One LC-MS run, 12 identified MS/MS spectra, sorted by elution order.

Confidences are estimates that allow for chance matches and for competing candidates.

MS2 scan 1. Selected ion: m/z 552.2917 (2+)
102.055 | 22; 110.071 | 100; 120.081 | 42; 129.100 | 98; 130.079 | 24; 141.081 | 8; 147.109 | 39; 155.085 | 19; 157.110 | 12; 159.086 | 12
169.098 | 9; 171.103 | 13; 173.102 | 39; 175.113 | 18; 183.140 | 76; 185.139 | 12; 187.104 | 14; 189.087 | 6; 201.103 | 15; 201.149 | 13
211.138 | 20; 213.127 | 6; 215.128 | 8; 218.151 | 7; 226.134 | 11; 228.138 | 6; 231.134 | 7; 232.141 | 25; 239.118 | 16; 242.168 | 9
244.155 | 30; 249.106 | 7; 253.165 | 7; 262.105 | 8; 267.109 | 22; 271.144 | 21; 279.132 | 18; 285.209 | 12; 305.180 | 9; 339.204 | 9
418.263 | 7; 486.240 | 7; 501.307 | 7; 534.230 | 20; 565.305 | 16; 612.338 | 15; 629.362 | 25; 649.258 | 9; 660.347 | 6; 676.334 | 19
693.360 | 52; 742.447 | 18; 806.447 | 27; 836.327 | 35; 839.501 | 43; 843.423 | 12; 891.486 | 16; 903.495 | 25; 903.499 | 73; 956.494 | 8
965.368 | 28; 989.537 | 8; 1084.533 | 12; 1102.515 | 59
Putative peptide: EAPIQM(ox)LSAK
Conf.: 90%
Backbone bonds with an ion: 7 of 9 | Stretches of unproven order: E1-A2, A9-K10
Assigned peaks: 102.06 a1 | 218.15 y2 | 305.18 y3 | 418.26 y4 | 565.31 y5 | 629.36 y6-CH4SO | 676.33 y6-NH3 | 693.36 y6 | 742.45 y7-CH4SO | 806.45 y7 | 839.50 y8-CH4SO | 903.50 y8

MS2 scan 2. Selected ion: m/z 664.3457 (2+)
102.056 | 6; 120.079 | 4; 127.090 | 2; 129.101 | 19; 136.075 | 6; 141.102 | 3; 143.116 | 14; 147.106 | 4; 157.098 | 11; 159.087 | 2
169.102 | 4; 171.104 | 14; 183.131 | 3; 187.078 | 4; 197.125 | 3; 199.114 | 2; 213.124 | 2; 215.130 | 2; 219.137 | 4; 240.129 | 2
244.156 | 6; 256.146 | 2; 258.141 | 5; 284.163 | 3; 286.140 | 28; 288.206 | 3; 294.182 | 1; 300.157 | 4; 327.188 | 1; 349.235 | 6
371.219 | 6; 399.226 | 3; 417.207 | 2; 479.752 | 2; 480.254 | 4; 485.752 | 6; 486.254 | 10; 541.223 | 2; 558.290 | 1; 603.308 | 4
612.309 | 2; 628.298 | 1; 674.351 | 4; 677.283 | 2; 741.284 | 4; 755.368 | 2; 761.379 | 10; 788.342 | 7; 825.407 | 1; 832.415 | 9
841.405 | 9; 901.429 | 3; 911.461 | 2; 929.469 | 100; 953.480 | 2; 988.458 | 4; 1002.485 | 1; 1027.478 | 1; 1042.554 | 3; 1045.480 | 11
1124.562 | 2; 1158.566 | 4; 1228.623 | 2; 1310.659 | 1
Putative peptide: VGEIPASAGEELR
Conf.: 99%
Backbone bonds with an ion: 10 of 12 | Stretches of unproven order: G9-E10, L12-R13
Assigned peaks: 102.06 imm E | 129.10 a2 | 157.10 b2 | 258.14 a3 | 286.14 b3 | 288.21 y2 | 300.16 internal-GEI | 399.23 b4 | 603.31 y5 | 674.35 y6 | 761.38 y7 | 832.42 y8 | 911.46 b10 | 929.47 y9 | 1042.55 y10 | 1228.62 y12

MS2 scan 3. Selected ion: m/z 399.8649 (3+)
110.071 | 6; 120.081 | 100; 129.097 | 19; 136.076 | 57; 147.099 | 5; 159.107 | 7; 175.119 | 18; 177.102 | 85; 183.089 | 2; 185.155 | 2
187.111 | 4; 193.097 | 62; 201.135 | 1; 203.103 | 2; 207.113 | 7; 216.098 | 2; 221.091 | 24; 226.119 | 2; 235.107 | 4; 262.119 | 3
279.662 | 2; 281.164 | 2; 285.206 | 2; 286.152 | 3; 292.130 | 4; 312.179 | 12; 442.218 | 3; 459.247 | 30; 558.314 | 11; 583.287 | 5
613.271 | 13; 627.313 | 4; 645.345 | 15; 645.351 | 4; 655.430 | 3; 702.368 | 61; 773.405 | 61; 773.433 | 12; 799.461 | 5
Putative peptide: GFGYAGSVFHR
Conf.: 99%
Backbone bonds with an ion: 8 of 10 | Stretches of unproven order: G1-G3
Assigned peaks: 110.07 imm H | 120.08 imm F | 136.08 imm Y | 175.12 y1 | 177.10 a2 | 193.10 internal-GY-CO | 207.11 internal-YA-CO | 216.10 internal-AGS | 221.09 internal-GY | 235.11 internal-YA | 262.12 b3 | 279.66 y4²⁺ | 292.13 internal-GYA | 312.18 y2 | 442.22 y3-NH3 | 459.25 y3 | 558.31 y4 | 645.35 y5 | 702.37 y6 | 773.41 y7

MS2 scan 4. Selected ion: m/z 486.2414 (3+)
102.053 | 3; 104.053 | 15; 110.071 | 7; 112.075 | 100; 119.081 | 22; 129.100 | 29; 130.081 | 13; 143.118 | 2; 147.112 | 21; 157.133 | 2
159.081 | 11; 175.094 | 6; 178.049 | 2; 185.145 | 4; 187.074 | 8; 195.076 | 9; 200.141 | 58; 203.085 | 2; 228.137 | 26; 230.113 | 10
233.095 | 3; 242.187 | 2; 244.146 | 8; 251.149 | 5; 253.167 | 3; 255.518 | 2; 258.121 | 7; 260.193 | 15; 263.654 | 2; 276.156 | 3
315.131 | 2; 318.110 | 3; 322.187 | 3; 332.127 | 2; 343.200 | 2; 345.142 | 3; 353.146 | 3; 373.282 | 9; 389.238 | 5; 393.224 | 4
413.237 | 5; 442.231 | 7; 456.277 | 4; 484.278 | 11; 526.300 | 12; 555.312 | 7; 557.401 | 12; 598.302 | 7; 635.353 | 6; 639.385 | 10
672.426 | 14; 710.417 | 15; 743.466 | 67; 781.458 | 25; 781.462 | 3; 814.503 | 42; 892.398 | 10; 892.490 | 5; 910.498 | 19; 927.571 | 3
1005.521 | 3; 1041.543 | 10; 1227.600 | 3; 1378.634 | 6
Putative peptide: TQDAMEAALHLEK
Conf.: 99%
Backbone bonds with an ion: 11 of 12 | Stretches of unproven order: T1-Q2
Assigned peaks: 104.05 imm M | 110.07 imm H | 147.11 y1 | 230.11 b2 | 263.65 y4²⁺ | 276.16 y2 | 315.13 internal-QDA | 318.11 internal-DAM | 322.19 internal-ALH | 332.13 internal-AME | 345.14 b3 | 389.24 y3 | 393.22 internal-AALH | 526.30 y4 | 639.39 y5 | 710.42 y6 | 781.46 y7 | 892.49 y8-H2O | 910.50 y8 | 1041.54 y9 | 1227.60 y11

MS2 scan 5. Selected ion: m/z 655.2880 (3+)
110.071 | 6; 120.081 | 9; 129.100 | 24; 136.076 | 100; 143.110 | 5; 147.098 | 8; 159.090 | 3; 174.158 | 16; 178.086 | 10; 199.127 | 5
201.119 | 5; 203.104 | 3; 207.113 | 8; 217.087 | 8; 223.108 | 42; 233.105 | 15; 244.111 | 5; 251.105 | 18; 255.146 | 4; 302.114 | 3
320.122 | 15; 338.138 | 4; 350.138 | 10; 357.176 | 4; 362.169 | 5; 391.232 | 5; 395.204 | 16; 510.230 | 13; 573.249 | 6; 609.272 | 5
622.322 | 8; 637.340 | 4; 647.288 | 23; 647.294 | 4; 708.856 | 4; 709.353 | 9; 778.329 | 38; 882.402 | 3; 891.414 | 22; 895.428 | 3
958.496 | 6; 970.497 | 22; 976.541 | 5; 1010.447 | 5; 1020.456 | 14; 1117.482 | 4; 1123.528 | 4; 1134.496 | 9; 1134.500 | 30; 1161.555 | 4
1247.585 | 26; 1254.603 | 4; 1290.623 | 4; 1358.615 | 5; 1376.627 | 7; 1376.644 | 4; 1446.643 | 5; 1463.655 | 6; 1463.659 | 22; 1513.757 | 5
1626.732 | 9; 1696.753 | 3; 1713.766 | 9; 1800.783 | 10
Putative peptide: YSSYSELNEIMHDYGR
Conf.: 99%
Backbone bonds with an ion: 13 of 15 | Stretches of unproven order: Y14-R16
Assigned peaks: 110.07 imm H | 136.08 imm Y | 223.11 a2 | 251.11 b2 | 320.12 b3-H2O | 338.14 b3 | 357.18 internal-ELN | 395.20 y3 | 510.23 y4 | 647.29 y5 | 778.33 y6 | 891.41 y7 | 1020.46 y8 | 1117.48 y9-NH3 | 1134.50 y9 | 1247.59 y10 | 1358.62 y11-H2O | 1376.63 y11 | 1446.64 y12-NH3 | 1463.66 y12 | 1626.73 y13 | 1713.77 y14 | 1800.78 y15
Probable co-eluting peptide: SFDVPPPVIDDASPYSQK, charge 3, m/z 654.65; its peaks: 622.32 y5 | 709.35 y6 | 1010.45 y9 | 1123.53 y10 | 1513.76 y14

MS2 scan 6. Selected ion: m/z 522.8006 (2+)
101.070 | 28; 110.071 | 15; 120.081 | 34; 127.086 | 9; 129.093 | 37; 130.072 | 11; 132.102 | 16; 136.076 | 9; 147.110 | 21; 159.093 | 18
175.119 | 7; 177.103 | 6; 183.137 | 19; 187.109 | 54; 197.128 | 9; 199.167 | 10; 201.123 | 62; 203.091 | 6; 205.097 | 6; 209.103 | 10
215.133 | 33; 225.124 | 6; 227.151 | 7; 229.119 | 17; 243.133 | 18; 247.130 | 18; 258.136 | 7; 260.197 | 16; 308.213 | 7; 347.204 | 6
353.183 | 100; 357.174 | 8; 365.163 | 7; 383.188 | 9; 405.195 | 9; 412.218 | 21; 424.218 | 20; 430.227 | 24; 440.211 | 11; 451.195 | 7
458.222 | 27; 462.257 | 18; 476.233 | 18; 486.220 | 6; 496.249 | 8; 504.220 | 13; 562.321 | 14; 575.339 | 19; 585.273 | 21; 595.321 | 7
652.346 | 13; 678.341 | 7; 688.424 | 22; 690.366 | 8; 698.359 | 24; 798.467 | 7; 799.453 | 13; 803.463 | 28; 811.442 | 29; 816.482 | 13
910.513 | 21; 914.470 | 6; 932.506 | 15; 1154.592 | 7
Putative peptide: DLQIISDLK
Conf.: 99%
Backbone bonds with an ion: 6 of 8 | Stretches of unproven order: D1-L2, S6-D7
Assigned peaks: 101.07 imm Q | 147.11 y1 | 201.12 a2 | 229.12 b2 | 260.20 y2 | 357.17 b3 | 462.26 y4 | 575.34 y5 | 688.42 y6 | 798.47 y7-H2O | 799.45 y7-NH3 | 816.48 y7

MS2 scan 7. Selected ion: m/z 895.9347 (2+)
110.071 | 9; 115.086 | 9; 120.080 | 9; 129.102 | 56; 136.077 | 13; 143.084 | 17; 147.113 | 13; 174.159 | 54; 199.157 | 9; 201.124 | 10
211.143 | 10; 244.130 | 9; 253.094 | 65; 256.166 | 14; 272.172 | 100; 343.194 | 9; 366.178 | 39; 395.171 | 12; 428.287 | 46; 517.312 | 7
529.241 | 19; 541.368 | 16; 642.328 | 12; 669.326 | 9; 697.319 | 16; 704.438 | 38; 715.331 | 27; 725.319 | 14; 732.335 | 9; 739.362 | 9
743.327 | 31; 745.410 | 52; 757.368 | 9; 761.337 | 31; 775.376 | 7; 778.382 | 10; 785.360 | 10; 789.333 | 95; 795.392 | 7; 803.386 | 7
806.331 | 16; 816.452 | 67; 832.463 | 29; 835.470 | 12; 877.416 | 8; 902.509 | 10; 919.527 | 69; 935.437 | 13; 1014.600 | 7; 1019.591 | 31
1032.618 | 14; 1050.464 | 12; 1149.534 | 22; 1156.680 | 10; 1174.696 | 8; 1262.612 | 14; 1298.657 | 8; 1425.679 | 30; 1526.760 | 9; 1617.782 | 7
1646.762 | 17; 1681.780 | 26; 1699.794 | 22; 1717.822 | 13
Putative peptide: DHIYIVDAYAGWDPR
Conf.: 90%
Backbone bonds with an ion: 7 of 14 | Stretches of unproven order: D1-H2, A8-D13, P14-R15
Assigned peaks: 110.07 imm H | 136.08 imm Y | 253.09 b2 | 272.17 y2 | 366.18 b3 | 529.24 b4 | 642.33 b5 | 935.44 y8 | 1050.46 y9 | 1149.53 y10 | 1262.61 y11 | 1425.68 y12

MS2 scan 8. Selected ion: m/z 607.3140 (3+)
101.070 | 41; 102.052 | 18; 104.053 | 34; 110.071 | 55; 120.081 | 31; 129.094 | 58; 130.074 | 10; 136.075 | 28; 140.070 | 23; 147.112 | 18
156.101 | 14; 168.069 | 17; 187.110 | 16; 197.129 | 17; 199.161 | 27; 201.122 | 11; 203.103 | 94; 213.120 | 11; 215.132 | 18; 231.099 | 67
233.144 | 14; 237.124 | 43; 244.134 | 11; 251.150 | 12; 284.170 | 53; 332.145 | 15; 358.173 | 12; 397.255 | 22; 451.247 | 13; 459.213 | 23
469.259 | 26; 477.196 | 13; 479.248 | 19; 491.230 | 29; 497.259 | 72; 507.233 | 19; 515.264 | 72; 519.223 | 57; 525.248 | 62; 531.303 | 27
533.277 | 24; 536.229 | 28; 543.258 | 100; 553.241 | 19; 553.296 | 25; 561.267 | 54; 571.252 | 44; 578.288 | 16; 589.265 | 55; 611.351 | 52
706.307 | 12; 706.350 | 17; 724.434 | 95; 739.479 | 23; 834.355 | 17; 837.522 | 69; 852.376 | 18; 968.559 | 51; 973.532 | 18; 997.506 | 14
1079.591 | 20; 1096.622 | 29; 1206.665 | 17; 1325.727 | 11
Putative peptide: TETYTQQMIIDVLHK
Conf.: 99%
Backbone bonds with an ion: 11 of 14 | Stretches of unproven order: T1-E2, T5-Q6, D11-V12
Assigned peaks: 101.07 imm Q | 104.05 imm M | 110.07 imm H | 136.08 imm Y | 147.11 y1 | 203.10 a2 | 231.10 b2 | 284.17 y2 | 332.15 b3 | 358.17 internal-TQQ | 397.26 y3 | 477.20 b4-H2O | 611.35 y5 | 706.31 b6-H2O | 724.43 y6 | 834.36 b7-H2O | 837.52 y7 | 852.38 b7 | 968.56 y8 | 1079.59 y9-NH3 | 1096.62 y9 | 1206.67 y10-H2O | 1325.73 y11

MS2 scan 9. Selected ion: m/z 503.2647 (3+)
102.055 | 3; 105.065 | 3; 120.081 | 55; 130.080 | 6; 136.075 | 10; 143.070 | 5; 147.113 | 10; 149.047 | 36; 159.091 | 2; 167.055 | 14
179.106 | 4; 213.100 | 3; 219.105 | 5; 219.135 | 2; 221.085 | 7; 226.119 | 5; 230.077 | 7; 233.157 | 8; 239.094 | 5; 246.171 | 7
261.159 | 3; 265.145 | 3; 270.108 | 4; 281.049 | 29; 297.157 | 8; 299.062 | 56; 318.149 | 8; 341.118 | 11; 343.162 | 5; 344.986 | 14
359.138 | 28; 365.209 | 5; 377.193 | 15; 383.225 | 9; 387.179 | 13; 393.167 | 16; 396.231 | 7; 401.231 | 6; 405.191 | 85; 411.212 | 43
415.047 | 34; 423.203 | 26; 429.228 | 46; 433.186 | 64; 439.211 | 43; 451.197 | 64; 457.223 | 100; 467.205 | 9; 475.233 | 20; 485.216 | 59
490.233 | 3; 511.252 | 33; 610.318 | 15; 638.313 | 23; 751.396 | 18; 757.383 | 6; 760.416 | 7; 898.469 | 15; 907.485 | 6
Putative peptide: DPGAAVVFINDYVK
Conf.: 90%
Backbone bonds with an ion: 6 of 13 | Stretches of unproven order: D1-G3, A4-V6, N10-V13
Assigned peaks: 120.08 imm F | 136.08 imm Y | 147.11 y1 | 270.11 b3 | 511.25 b6 | 610.32 b7 | 638.31 y5 | 751.40 y6 | 757.38 b8 | 898.47 y7

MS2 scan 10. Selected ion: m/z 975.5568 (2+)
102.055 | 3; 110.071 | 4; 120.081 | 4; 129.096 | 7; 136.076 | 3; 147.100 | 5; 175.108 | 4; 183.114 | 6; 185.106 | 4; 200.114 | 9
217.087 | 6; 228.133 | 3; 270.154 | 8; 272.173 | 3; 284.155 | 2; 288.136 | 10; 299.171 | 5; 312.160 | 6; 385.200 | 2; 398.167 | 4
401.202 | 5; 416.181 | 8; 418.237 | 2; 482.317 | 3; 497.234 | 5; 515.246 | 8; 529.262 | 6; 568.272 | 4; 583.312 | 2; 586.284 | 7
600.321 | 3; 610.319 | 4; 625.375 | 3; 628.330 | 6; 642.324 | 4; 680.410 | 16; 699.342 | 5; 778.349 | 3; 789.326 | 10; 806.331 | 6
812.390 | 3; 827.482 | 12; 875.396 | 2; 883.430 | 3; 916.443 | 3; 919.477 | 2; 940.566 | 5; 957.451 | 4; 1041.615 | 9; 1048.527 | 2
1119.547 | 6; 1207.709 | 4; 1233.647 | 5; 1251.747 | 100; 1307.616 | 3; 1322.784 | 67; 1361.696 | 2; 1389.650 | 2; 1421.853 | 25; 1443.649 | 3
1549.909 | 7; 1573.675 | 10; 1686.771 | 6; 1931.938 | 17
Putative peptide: ISEAQVAPITLFPTPLPR
Conf.: 99%
Backbone bonds with an ion: 10 of 17 | Stretches of unproven order: I1-A4, P8-I9, P13-T14, P15-L16, P17-R18
Assigned peaks: 102.06 imm E | 120.08 imm F | 183.11 b2-H2O | 228.13 internal-QV | 272.17 y2 | 299.17 internal-AQV | 312.16 b3-H2O | 401.20 b4 | 416.18 internal-SEAQ | 482.32 y4 | 529.26 b5 | 610.32 b6-H2O | 628.33 b6 | 680.41 y6 | 827.48 y7 | 940.57 y8 | 1041.62 y9 | 1251.75 y11 | 1322.78 y12 | 1421.85 y13 | 1549.91 y14

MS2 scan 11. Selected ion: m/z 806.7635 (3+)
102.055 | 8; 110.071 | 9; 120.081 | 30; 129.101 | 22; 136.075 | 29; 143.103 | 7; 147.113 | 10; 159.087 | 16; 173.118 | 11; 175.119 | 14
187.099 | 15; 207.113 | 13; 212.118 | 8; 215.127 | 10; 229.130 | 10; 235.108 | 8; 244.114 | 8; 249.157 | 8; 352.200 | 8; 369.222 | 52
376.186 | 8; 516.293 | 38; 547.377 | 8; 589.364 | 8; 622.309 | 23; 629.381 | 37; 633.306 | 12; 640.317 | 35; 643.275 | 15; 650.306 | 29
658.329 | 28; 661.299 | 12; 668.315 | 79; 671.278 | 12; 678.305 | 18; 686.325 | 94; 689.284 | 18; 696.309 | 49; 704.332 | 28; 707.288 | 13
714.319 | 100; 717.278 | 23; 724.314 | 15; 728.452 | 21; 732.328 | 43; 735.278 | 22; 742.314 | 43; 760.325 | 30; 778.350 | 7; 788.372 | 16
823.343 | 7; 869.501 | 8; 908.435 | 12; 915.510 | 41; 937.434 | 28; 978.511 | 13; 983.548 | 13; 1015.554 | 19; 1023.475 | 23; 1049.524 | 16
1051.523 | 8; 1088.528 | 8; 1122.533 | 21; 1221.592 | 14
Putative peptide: KTLGEGLGINLTVVDAADEFLDK
Conf.: 90%
Backbone bonds with an ion: 7 of 22 | Stretches of unproven order: K1-I9, L11-T12, A16-D22
Assigned peaks: 102.06 imm E | 120.08 imm F | 129.10 y1-H2O | 147.11 y1 | 869.50 b9 | 908.44 y8 | 983.55 b10 | 1023.48 y9 | 1122.53 y10 | 1221.59 y11

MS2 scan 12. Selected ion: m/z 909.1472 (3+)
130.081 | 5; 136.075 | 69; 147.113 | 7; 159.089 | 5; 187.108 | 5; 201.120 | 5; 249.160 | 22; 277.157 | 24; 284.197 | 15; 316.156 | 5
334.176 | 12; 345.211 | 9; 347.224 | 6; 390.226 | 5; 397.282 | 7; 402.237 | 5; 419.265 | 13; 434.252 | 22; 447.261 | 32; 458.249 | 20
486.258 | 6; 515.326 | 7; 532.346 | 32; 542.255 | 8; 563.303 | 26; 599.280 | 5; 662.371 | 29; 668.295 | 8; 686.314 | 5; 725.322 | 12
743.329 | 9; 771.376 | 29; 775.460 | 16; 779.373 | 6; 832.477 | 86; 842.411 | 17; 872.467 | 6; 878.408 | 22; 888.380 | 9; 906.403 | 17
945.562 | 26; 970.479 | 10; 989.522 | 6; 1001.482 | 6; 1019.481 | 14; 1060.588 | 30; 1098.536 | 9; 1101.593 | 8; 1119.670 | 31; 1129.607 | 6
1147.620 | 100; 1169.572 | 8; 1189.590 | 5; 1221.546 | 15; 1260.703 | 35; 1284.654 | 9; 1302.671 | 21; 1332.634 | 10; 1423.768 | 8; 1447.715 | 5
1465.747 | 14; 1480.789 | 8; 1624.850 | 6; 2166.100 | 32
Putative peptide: LYLGLPGSATGAGSGYISDLGLVESTVK
Conf.: 98%
Backbone bonds with an ion: 15 of 27 | Stretches of unproven order: L1-Y2, L3-G4, P6-A12, G13-S14, E24-V27
Assigned peaks: 136.08 imm Y | 147.11 y1 | 249.16 a2 | 277.16 b2 | 284.20 internal-LGL | 334.18 internal-YLG | 419.27 a4 | 447.26 b4 | 563.30 y5 | 662.37 y6 | 775.46 y7 | 832.48 y8 | 945.56 y9 | 1060.59 y10 | 1101.59 b12 | 1129.61 y11-H2O | 1147.62 y11 | 1260.70 y12 | 1284.65 b15-H2O | 1302.67 b15 | 1423.77 y13 | 1447.72 b16-H2O | 1480.79 y14 | 1624.85 y16 | 2166.10 y23
Probable co-eluting peptide: DVYGIAWASNWQYAQQAPTDPWR, charge 3, m/z 908.42; its peaks: 458.25 y3 | 771.38 y6 | 842.41 y7 | 970.48 y8 | 1098.54 y9 | 1169.57 y10 | 1332.63 y11

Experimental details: Proteolytic enzyme: trypsin.